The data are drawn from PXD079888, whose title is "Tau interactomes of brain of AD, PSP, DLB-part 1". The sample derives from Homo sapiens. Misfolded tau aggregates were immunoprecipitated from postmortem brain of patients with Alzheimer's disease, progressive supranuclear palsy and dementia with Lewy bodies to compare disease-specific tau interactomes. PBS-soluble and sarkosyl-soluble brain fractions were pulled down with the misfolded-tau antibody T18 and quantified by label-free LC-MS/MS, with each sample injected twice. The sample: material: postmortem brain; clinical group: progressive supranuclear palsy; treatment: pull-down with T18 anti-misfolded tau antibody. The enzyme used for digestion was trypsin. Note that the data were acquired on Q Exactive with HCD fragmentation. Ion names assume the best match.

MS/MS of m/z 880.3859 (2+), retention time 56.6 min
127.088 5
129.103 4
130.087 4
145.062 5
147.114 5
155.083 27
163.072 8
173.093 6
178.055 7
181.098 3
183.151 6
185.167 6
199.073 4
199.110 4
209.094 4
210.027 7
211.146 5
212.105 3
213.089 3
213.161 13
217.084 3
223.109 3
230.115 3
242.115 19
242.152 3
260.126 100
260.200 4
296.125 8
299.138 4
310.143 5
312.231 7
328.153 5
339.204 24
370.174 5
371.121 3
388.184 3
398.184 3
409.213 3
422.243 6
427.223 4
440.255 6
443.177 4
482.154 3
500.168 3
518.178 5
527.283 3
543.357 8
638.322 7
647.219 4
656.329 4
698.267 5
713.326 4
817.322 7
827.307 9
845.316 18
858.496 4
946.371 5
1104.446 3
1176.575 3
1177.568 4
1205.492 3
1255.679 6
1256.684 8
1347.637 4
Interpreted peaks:
* 163.072 = y2
* 260.126 = y3
* 1104.446 = y11
* 1205.492 = y12
* 217.084 = b2
* 427.223 = b4
* 656.329 = b6
* 145.062 = y2-H2O
* 242.115 = y3-H2O
* 199.073 = b2-H2O
* 296.125 = b3-H2O
* 409.213 = b4-H2O
* 638.322 = b6-H2O
* 310.143 = int(PTE-H2O)
* 328.153 = int(PTE)
* 339.204 = int(PLQ)
* 440.255 = int(PLQT)
Putative peptide: ESPLQTPTEDGSEEPGS (90%)
Mods: none
Error: +8.0 ppm
Protein match: Microtubule-associated protein tau (MAPT, P10636)
Protein's organism: Homo sapiens
Observed mass: 1758.757 Da
Cleavage: one end was not made by the enzyme